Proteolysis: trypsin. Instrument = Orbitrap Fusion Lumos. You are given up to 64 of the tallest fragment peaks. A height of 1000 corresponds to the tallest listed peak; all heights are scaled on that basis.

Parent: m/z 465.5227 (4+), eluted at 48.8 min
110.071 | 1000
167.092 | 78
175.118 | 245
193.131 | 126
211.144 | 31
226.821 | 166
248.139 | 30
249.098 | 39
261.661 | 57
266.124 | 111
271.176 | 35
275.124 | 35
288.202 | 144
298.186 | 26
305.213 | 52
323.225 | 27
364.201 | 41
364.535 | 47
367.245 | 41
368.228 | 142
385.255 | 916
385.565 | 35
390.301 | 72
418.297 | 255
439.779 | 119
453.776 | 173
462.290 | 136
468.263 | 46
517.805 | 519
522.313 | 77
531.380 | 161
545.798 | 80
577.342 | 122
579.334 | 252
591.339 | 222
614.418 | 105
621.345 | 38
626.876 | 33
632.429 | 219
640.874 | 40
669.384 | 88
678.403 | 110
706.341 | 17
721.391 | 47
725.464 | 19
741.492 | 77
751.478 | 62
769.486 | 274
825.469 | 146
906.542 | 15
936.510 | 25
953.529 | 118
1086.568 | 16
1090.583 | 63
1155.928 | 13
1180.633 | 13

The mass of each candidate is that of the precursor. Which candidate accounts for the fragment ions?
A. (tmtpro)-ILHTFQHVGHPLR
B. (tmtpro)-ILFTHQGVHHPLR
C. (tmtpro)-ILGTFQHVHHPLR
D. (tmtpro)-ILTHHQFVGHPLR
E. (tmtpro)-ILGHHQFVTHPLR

Answer: D

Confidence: 0.99
Annotated peaks: 110.07: imm H | 175.12: y1 | 193.13: y3++ | 211.14: internal PL | 261.66: y4++ | 266.12: internal HQ | 271.18: y2-NH3 | 275.12: internal HH | 288.20: y2 | 305.21: tag ion | 364.20: y9+++ | 364.54: y9+++ 13C | 367.25: y3-H2O | 368.23: y3-NH3 | 385.26: y3 | 390.30: a1 | 418.30: b1 | 453.78: b5++ | 517.81: b6++ | 522.31: y4 | 531.38: b2 | 545.80: y9++ | 579.33: y5 | 591.34: b7++ | 614.42: b3-H2O | 632.43: b3 | 640.87: b8++ | 669.38: b9++ | 678.40: y6 | 721.39: y12++ | 741.49: a4 | 751.48: b4-H2O | 769.49: b4 | 825.47: y7 | 906.54: b5 | 936.51: y8-NH3 | 953.53: y8 | 1090.58: y9